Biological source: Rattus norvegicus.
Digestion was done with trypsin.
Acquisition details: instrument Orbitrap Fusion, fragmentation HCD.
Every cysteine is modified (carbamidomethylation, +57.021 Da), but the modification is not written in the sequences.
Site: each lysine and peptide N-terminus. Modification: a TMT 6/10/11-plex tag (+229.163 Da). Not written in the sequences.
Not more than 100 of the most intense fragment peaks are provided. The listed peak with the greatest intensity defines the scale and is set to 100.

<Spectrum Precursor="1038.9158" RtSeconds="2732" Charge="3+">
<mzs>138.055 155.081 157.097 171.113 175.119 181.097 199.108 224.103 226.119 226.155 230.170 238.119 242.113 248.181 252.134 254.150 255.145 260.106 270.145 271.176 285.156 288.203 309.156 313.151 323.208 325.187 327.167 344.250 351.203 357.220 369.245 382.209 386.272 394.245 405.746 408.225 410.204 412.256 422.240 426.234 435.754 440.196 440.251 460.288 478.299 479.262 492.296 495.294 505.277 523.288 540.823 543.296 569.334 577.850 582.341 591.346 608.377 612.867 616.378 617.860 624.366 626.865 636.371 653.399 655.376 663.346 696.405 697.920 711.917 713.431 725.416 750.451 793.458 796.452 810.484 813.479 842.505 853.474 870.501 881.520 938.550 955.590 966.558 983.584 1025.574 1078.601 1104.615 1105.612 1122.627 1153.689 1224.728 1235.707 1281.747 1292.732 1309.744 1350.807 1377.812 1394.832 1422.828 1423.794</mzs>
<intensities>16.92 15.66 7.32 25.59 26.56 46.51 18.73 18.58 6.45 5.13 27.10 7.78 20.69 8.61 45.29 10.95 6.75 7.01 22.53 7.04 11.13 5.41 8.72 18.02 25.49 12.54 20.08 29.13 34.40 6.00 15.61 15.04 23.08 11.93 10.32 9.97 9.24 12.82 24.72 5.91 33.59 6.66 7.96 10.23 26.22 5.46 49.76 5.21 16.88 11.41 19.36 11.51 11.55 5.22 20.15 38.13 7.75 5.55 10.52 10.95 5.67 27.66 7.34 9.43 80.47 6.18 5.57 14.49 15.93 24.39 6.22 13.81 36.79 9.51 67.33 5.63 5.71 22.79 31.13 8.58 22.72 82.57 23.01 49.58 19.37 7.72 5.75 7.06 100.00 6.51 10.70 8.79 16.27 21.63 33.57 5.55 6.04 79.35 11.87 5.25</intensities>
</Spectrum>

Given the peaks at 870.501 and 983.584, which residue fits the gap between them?
That is a gap of 113.083, so it matches leucine or isoleucine (L/I) (residue mass 113.084).

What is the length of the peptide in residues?
It has 31 residues.

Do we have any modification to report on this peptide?
Modifications to report: none.

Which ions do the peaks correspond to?
m/z 175.119: y1
m/z 288.203: y2
m/z 460.288: y4
m/z 616.378: y6
m/z 713.431: y7
m/z 357.220: y7^2
m/z 810.484: y8
m/z 405.746: y8^2
m/z 881.520: y9
m/z 938.550: y10
m/z 1025.574: y11
m/z 1122.627: y12
m/z 1235.707: y13
m/z 1292.732: y14
m/z 386.272: b1
m/z 813.479: b6
m/z 870.501: b7
m/z 435.754: b7^2
m/z 983.584: b8
m/z 492.296: b8^2
m/z 540.823: b9^2
m/z 591.346: b10^2
m/z 626.865: b11^2
m/z 1309.744: b12
m/z 655.376: b12^2
m/z 1422.828: b13
m/z 711.917: b13^2
m/z 271.176: y2-17
m/z 696.405: y7-17
m/z 793.458: y8-17
m/z 1104.615: y12-18
m/z 624.366: b4-17
m/z 725.416: b5-17
m/z 796.452: b6-17
m/z 853.474: b7-17
m/z 966.558: b8-17
m/z 582.341: b10-18^2
m/z 617.860: b11-18^2
m/z 842.505: a7
m/z 955.590: a8
m/z 1281.747: a12
m/z 1394.832: a13
m/z 155.081: int. PG
m/z 157.097: int. GV
m/z 171.113: int. GL
m/z 181.097: int. PT-18
m/z 199.108: int. PT
m/z 224.103: int. PSG-18
m/z 226.119: int. GAP
m/z 242.113: int. PSG
m/z 252.134: int. PPG
m/z 254.150: int. PGV
m/z 260.106: int. AMG
m/z 270.145: int. PTA
m/z 313.151: int. PSGA
m/z 325.187: int. PGVA
m/z 327.167: int. PTAG
m/z 351.203: int. PPGV
m/z 410.204: int. PSGAP
m/z 422.240: int. PPGVA
m/z 426.234: int. PGVAT
m/z 440.251: int. PTAGL
m/z 523.288: int. PPGVAT
m/z 230.170: tag ion
m/z 1105.612: y12-18 M+1

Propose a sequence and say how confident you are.
RPASTAGLPTAGLPTAMGLPSGAPPGVATIR [0.99]

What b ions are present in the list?
b1, b6, b7, b8, b9, b10, b11, b12 and b13.

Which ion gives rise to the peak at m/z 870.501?
The annotation at m/z 870.501 is b7, which stands for the first 7 residues (RPASTAG), charge 1+.

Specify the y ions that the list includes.
y1, y2, y4, y6, y7, y8, y9, y10, y11, y12, y13 and y14.

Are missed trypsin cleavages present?
No site was missed.